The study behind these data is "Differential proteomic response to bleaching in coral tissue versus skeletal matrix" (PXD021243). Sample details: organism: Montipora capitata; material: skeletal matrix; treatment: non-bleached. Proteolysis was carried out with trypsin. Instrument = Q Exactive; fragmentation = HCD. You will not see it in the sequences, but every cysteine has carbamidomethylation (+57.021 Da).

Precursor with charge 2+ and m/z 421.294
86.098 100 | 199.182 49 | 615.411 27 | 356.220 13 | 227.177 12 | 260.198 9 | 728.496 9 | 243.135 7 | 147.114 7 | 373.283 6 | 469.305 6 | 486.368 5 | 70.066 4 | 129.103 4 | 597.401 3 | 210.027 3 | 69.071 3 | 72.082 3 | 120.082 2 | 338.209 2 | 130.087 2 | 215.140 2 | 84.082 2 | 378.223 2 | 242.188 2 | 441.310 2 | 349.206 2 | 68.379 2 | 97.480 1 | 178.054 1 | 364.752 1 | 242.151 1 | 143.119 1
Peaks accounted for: none
Suggested sequence: unidentified
Observed mass: 840.573 Da